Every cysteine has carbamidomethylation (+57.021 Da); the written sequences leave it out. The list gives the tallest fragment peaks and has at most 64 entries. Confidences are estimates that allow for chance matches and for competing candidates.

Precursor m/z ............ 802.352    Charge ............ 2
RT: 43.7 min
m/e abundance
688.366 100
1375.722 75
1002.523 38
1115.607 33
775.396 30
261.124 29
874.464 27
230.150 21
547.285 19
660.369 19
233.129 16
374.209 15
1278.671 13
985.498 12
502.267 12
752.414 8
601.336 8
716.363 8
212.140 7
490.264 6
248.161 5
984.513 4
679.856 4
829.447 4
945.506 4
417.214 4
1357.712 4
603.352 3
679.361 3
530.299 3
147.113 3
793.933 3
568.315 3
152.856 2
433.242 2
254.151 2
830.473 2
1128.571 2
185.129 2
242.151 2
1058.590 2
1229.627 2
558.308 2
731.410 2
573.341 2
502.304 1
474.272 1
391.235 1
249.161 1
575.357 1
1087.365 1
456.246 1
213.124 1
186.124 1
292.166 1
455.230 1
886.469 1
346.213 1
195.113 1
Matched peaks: 147.11 -> y1 | 1087.37 -> b9
Sequence: (+42.01)-SDQDHSMDEVTAVK, probability 0.55 or SDQDHSMDEVTAVK(+42.01), probability 0.05
Neutral mass: 1602.689 Da
Probable second peptide in the scan: TKPYIQVDIGGGQTK [z=2] - 230.15 -> b2 | 248.16 -> y2 | 433.24 -> y4 | 490.26 -> b4 | 547.29 -> y6 | 603.35 -> b5 | 660.37 -> y7 | 731.41 -> b6 | 775.40 -> y8 | 830.47 -> b7 | 874.46 -> y9 | 945.51 -> b8 | 1002.52 -> y10 | 1058.59 -> b9 | 1115.61 -> b10 | 1278.67 -> y12 | 1357.71 -> b13 | 1375.72 -> y13

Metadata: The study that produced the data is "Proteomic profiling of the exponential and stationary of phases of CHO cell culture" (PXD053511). Organism(s): Cricetulus griseus. Sample details: strain: CHO-K1GS (non-antibody producing); material: cell pellet; medium: CD FortiCHO with 4 mM L-glutamine; treatment: cycloheximide before harvest; dose: 100 µg/ml for 5 min; time: 96 h (exponential phase). The enzyme used for digestion was trypsin. Fragment spectra were generated by HCD and measured on Orbitrap Eclipse.